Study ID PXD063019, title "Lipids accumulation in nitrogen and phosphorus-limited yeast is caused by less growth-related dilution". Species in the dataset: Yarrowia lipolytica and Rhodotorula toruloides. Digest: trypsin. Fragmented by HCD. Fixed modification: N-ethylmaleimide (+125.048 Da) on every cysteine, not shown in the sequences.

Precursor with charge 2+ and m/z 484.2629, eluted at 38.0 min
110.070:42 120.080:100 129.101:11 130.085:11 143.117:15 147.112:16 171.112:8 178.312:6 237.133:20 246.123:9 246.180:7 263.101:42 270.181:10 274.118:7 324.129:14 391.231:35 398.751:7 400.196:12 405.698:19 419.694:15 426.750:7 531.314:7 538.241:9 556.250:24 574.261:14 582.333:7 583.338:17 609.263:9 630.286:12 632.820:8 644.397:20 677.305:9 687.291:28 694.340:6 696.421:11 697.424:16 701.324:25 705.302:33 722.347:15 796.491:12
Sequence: DAHLDGLVK (confidence 0.99)
Formula: C42H70N12O14
Calculated mass: 966.5134 Da
Error: -2.3 ppm
Bond coverage: 7 of 8
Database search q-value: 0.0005
Marked peaks:
110.070 42 Imm-H
120.080 100 n/a
129.101 11 y1-H2O
130.085 11 y1-NH3
143.117 15 n/a
147.112 16 y1
171.112 8 n/a
178.312 6 n/a
237.133 20 n/a
246.123 9 n/a
246.180 7 y2
263.101 42 n/a
270.181 10 internal-GLV
274.118 7 n/a
324.129 14 b3
391.231 35 y7 2+
398.751 7 n/a
400.196 12 n/a
405.698 19 n/a
419.694 15 n/a
426.750 7 y8 2+
531.314 7 y5
538.241 9 n/a
556.250 24 n/a
574.261 14 n/a
582.333 7 n/a
583.338 17 n/a
609.263 9 b6
630.286 12 n/a
632.820 8 n/a
644.397 20 y6
677.305 9 n/a
687.291 28 n/a
694.340 6 n/a
696.421 11 n/a
697.424 16 n/a
701.324 25 n/a
705.302 33 n/a
722.347 15 b7
796.491 12 n/a